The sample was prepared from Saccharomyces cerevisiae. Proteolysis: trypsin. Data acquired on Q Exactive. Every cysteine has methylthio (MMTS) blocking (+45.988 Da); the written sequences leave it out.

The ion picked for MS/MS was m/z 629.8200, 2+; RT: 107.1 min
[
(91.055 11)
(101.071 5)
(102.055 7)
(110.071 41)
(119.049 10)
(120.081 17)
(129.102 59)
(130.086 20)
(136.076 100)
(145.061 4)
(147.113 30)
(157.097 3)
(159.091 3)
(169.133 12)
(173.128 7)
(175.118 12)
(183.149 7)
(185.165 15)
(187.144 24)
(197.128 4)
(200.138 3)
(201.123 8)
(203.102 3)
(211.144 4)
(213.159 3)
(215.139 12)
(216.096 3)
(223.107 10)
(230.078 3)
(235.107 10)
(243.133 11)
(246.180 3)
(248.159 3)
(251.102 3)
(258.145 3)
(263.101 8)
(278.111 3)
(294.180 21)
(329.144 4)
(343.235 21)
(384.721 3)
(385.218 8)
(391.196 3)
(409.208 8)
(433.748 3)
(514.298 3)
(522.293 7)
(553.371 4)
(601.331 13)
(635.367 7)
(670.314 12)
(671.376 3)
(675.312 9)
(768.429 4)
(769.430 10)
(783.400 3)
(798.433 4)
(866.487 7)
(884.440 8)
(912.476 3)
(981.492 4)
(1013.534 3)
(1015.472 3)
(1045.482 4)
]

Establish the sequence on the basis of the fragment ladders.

The precursor's neutral mass is 1257.625 Da, given m/z 629.8200 and charge 2+.

y ions: C-terminus first, starting mass water plus a proton (19.018):
y1 147.113: +128.095 = K
y2 294.180: +147.067 = F
y3 409.208: +115.028 = D
y4 522.293: +113.085 = L/I
y5 635.367: +113.074 = L/I
y6 798.433: +163.066 = Y
y7 912.476: +114.043 = N
y8 1013.534: +101.058 = T
Intact peptide (MH+) less the final y ion: 245.10 = possibly M + N (order not shown)

Reading, N- to C-terminus: [245.10]TNYLLDFK (unresolved stretches are given as masses). Leu and Ile weigh the same, so both are written L.

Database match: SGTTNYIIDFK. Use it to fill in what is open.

- SGT: calculated 245.101, observed 245.10
Calculated mass 1257.624 Da; observed 1257.625 Da.

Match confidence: 0.99
Explained peaks:
y1: 147.113
y2: 294.180
y3: 409.208
y4: 522.293
y5: 635.367
y6: 798.433
y7: 912.476
y8: 1013.534
b2: 145.061
y1-H2O: 129.102
y1-NH3: 130.086
y3-H2O: 391.196
b4-H2O: 329.144
Imm-F: 120.081
Imm-Y: 136.076